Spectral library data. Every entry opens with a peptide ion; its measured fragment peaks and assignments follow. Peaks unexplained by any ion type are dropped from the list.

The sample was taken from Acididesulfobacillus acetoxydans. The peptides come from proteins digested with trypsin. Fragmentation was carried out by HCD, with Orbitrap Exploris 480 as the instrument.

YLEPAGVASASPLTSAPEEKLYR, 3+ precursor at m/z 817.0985
    136.076 536 "imm. Y"
    143.118 150 "int. VA-CO"
    169.098 138 "int. PA"
    171.113 167 "int. VA"
    175.120 182 "y1"
    249.161 999 "a2"
    277.156 793 "b2"
    325.189 211 "int. PAGV"
    396.225 166 "int. PAGVA"
    406.201 206 "b3"
    467.754 171 "y7^2"
    682.032 367 "y20^3"
    702.382 354 "y12^2"
    745.899 168 "y13^2"
    824.931 232 "y15^2"
    860.454 575 "y16^2"
    934.505 743 "y7"
    938.503 241 "y18^2"
    938.997 303 "y18^2 13C"
    974.022 140 "y19^2"
    1005.540 196 "y8"
    1022.544 853 "y20^2"
    1092.576 328 "y9"
    1193.625 325 "y10"
    1403.763 515 "y12"
    1490.796 189 "y13"
ID confidence: high

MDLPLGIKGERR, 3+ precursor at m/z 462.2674
    102.056 34 "imm. E"
    104.053 253 "imm. M"
    112.088 25 "imm. R-NH3"
    175.120 214 "y1"
    219.081 105 "a2"
    247.076 250 "b2"
    331.222 54 "y2"
    332.166 31 "a3"
    342.548 107 "y9^3"
    408.249 139 "y7^2"
    464.790 128 "y8^2"
    504.311 49 "y9-H2O^2"
    504.804 132 "y9-NH3^2"
    513.317 999 "y9^2"
    560.851 32 "y10-H2O^2"
    561.351 45 "y10-NH3^2"
    569.859 413 "y10^2"
    618.859 71 "y11-NH3^2"
    627.374 398 "y11^2"
    645.383 33 "y5"
    815.485 27 "y7"
ID confidence: high